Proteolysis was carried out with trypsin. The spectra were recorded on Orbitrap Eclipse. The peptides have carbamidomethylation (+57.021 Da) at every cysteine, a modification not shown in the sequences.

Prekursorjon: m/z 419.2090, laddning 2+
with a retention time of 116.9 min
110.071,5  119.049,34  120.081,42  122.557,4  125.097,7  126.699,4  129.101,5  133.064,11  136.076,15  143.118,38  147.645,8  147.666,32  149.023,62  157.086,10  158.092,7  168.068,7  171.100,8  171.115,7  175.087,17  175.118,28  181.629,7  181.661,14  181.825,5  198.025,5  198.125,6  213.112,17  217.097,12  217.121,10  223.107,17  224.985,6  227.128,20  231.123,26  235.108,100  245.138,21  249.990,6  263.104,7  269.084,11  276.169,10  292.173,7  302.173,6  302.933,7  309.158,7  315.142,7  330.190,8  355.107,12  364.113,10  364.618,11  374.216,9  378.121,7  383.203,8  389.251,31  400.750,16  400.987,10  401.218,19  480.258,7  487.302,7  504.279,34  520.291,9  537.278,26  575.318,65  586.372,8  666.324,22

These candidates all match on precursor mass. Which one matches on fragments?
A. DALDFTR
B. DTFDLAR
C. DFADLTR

It is C, DFADLTR. The number of matched b and y ions is 2 for A, 1 for B and 6 for C.

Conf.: near certain, 99%
Identified fragments: 120.081 (immonium F), 158.092 (y1-NH3), 175.118 (y1), 235.108 (a2), 263.104 (b2), 276.169 (y2), 389.251 (y3), 504.279 (y4), 575.318 (y5)